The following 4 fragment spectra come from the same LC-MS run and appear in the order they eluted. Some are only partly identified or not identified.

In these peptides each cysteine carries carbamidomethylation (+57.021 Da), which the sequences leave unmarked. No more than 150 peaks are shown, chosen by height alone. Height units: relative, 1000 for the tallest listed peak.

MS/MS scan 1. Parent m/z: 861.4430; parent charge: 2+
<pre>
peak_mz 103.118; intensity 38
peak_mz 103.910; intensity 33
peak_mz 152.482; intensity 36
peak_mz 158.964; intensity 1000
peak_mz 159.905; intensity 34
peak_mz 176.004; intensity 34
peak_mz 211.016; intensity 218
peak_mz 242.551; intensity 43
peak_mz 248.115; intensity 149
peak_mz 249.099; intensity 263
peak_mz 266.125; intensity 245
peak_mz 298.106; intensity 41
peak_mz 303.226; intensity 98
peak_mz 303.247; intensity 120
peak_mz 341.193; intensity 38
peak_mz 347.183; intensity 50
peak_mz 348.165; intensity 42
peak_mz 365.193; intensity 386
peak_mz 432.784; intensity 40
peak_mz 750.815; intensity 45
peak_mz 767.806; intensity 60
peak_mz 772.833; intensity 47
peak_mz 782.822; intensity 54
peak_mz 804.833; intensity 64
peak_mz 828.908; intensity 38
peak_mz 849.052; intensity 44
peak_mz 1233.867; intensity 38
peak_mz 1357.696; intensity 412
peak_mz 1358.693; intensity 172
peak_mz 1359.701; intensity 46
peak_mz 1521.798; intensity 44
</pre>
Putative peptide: QHVPVFVSEQMVGHK
Reliability: 60%
Alternatives: none close
Peak labels: b(2)-H2O at 248.115; b(2)-NH3 at 249.099; b(2) at 266.125; y(3) at 341.193; b(3)-H2O at 347.183; b(3)-NH3 at 348.165; b(3) at 365.193; y(12) at 1357.696; y(12) 13C at 1358.693; y(12) 13C2 at 1359.701

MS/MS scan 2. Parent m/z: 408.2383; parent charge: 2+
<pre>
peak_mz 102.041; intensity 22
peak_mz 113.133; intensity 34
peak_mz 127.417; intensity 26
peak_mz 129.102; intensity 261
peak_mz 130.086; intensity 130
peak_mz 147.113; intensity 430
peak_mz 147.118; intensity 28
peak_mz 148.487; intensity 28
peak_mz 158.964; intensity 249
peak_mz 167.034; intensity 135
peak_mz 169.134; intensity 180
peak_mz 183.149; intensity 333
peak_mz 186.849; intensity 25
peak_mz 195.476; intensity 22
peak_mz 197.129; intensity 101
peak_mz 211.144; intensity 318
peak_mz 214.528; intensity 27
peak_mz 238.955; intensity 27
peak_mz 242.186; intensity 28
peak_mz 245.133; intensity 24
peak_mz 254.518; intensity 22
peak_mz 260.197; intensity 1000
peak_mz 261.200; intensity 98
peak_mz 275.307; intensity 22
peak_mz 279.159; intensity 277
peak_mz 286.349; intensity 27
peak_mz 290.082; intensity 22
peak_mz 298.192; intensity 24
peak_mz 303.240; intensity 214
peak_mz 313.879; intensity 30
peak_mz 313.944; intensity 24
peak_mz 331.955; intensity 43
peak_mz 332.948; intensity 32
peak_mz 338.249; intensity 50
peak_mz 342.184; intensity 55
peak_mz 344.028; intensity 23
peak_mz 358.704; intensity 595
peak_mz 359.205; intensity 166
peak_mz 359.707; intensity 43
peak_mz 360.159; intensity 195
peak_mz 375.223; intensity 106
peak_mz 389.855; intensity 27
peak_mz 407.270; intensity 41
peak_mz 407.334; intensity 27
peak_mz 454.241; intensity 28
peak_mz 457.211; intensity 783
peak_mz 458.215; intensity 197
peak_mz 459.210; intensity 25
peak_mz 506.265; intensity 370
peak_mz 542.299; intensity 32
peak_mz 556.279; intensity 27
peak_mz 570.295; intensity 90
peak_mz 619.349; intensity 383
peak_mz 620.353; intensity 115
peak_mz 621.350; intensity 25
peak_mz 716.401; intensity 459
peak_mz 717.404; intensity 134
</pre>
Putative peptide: VPLMDIK
Reliability: 99%
Alternatives: none close
PTMs: none | Chemical formula: C37H66N8O10S
Peak labels: y(1)-H2O at 129.102; y(1)-NH3 at 130.086; y(1) at 147.113; a(2) at 169.134; PL-CO internal at 183.149; b(2) at 197.129; PL internal at 211.144; y(2)-H2O at 242.186; LM internal at 245.133; y(2) at 260.197; y(2) 13C at 261.200; PLM internal at 342.184; y(6)++ at 358.704; y(6)++ 13C at 359.205; y(6)++ 13C2 at 359.707; LMD internal at 360.159; y(3) at 375.223; PLMD internal at 457.211; PLMD internal 13C at 458.215; y(4) at 506.265; b(5) at 556.279; PLMDI internal at 570.295; y(5) at 619.349; y(5) 13C at 620.353; y(6) at 716.401; y(6) 13C at 717.404

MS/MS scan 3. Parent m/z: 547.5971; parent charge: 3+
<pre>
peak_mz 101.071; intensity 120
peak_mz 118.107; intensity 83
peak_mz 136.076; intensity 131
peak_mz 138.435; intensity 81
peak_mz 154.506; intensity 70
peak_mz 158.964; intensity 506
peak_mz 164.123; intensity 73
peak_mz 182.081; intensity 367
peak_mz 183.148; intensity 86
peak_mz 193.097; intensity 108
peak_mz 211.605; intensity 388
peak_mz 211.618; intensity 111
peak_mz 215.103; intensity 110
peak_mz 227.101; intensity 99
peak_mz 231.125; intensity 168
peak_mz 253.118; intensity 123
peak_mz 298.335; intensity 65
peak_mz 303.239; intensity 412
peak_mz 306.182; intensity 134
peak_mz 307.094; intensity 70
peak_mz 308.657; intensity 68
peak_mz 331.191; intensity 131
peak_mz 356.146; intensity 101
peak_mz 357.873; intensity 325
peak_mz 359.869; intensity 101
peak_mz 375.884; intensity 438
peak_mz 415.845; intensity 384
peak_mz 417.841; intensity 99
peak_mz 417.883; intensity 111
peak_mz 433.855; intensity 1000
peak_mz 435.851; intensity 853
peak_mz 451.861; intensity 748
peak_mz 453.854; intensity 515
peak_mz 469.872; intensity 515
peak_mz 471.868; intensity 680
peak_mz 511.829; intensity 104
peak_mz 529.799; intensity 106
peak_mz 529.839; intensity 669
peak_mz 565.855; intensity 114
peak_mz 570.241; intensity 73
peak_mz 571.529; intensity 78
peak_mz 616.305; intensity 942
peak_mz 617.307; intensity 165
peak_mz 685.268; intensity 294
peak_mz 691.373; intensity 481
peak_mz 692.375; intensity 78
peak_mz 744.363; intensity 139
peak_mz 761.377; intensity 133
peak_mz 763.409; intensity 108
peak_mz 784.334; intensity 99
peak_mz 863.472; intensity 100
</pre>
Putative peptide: VDDPEEVLQPNETR
Reliability: 90%
Alternatives: none close
PTMs: none | Chemical formula: C68H109N19O28
Peak labels: Imm-Q at 101.071; b(2) at 215.103; y(5)++ at 308.657; y(5) at 616.305; y(5) 13C at 617.307; b(6) at 685.268; y(6) at 744.363; b(7) at 784.334

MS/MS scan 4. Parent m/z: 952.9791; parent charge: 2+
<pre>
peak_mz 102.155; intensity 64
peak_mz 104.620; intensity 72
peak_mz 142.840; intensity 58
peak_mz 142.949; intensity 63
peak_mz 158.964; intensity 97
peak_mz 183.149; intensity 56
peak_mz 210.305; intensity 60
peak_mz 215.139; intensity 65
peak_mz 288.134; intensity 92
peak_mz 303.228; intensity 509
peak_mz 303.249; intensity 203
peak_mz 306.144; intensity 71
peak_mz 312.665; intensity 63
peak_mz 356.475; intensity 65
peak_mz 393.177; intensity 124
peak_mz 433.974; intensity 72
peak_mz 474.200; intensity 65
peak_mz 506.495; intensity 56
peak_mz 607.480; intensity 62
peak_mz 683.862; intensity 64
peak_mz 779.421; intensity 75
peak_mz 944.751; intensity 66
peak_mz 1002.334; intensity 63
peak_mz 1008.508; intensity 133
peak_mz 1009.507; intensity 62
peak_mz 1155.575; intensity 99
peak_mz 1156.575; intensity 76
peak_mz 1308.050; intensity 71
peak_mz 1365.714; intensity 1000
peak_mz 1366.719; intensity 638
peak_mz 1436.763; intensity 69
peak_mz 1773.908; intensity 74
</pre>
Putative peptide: FGTYAPIFTETGVAAFGR
Reliability: 90%
Alternatives: none close
PTMs: none | Chemical formula: C90H129N21O25
Peak labels: b(3)-H2O at 288.134; b(3) at 306.144; GTYA internal at 393.177; y(10) at 1008.508; y(10) 13C at 1009.507; y(11) at 1155.575; y(11) 13C at 1156.575; y(13) at 1365.714; y(13) 13C at 1366.719; y(14) at 1436.763

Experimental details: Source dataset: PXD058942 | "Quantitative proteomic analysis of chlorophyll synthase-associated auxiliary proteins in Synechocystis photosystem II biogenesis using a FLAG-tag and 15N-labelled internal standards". Sample source (organism): Synechocystis sp. PCC 6803. Sample details: strain: FLAG-ChlG/ΔchlG/ΔhliC; genotype: FLAG-tagged ChlG, chlG deletion, hliC knockout; material: thylakoid membranes; treatment: high light (300 µmol photons m-2 s-1); time: 2 h high light; medium: BG11; extract: anti-FLAG pulldown of FLAG-ChlG complexes. The protease here was trypsin. MS/MS acquired on Q Exactive HF.